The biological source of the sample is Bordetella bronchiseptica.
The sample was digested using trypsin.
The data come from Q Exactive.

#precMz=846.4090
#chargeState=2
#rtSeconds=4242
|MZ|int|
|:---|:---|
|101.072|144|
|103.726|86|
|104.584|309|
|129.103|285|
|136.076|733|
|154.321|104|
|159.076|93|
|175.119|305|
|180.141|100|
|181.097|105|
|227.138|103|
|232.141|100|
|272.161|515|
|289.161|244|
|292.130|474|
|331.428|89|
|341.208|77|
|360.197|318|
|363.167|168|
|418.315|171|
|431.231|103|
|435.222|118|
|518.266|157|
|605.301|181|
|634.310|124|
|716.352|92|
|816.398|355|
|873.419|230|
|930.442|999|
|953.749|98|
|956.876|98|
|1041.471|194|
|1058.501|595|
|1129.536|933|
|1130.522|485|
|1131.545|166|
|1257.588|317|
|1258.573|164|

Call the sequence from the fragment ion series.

The precursor m/z of 846.4090 at charge 2+ translates to a neutral mass of 1690.803 Da.

From a start of water plus a proton (19.018), the y ions read from the C-terminal end:
y1 175.119: +156.101 = R
y2 232.141: +57.022 = G
y3 289.161: +57.020 = G
y4 360.197: +71.036 = A
y5 431.231: +71.034 = A
y6 518.266: +87.035 = S
y7 605.301: +87.035 = S
y9 816.398: +211.097 = tentatively N + P, order unknown
y10 873.419: +57.021 = G
y11 930.442: +57.023 = G
y12 1058.501: +128.059 = Q
y13 1129.536: +71.035 = A
y14 1257.588: +128.052 = Q
Last y -> MH+ (whole peptide): 434.22 = an unresolved gap

Take a proton (1.007) as the start and read the b series from the N-terminus:
b2 159.076: +158.069 = tentatively A + S, or G + T, order unknown
b3 272.161: +113.085 = L/I
b4 435.222: +163.061 = Y
b6 634.310: +199.088 = tentatively A + Q, order unknown

Sequence with mass gaps: <158.069>LYQAQGG<211.097>SSAAGGR. Leu and Ile weigh the same, so both are written L.

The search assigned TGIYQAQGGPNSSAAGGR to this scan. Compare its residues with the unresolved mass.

Gap 158.069 -> TG (158.069)
Gap 211.097 -> PN (211.096)
Whole peptide: calculated 1690.802 Da, measured 1690.803.

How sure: 99%
Fragment annotation: y1+ = 175.119, y2+ = 232.141, y3+ = 289.161, y4+ = 360.197, y5+ = 431.231, y6+ = 518.266, y7+ = 605.301, y9+ = 816.398, y10+ = 873.419, y11+ = 930.442, y12+ = 1058.501, y13+ = 1129.536, y14+ = 1257.588, b2+ = 159.076, b3+ = 272.161, b4+ = 435.222, b6+ = 634.310, y12-NH3+ = 1041.471, int(YQ) = 292.130, int(YQA) = 363.167, immonium Q = 101.072, immonium Y = 136.076